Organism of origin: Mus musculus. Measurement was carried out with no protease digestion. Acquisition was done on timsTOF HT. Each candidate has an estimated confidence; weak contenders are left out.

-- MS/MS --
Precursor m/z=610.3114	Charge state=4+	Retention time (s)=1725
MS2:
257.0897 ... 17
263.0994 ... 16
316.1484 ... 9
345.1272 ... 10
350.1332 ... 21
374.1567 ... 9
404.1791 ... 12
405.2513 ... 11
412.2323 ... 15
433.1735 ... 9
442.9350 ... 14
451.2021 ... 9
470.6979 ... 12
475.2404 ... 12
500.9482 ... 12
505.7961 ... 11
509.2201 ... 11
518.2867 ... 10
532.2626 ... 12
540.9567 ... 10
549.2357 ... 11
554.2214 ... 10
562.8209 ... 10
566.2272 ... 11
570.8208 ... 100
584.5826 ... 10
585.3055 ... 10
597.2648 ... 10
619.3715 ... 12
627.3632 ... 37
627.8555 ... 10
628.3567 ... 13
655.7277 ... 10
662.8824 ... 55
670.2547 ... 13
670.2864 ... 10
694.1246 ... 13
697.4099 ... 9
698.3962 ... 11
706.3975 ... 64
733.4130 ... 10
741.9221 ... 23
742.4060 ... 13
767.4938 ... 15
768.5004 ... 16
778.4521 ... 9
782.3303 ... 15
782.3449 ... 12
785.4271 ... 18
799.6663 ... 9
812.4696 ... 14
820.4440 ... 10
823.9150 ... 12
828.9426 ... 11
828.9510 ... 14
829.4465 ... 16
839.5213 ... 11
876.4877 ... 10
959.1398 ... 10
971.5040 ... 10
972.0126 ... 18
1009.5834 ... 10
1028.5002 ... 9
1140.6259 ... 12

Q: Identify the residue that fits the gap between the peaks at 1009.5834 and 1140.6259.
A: The spacing of 131.0425 matches methionine (M), whose residue mass is 131.0405.

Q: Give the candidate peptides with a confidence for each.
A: {"FDSFGDLSSASAIMGNAKVKAHGK": "99%"}

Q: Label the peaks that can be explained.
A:
- y(4), 412.2323
- y(7), 767.4938
- y(10), 1009.5834
- y(11), 1140.6259
- y(11)^2, 570.8208
- y(12)^2, 627.3632
- y(13)^2, 662.8824
- y(14)^2, 706.3975
- y(15)^2, 741.9221
- y(16)^2, 785.4271
- y(17)^2, 828.9426
- y(20)^2, 971.5040
- b(2), 263.0994
- b(3), 350.1332
- b(5), 554.2214
- b(7), 782.3303
- y(15)-NH3^2, 733.4130
- y(17)-NH3^2, 820.4440
- y(18)-H2O^2, 876.4877
- int. DLS, 316.1484
- y(17)^2 iso1, 829.4465
- y(20)^2 iso1, 972.0126

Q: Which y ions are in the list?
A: y4, y7, y10, y11, y12, y13, y14, y15, y16, y17 and y20.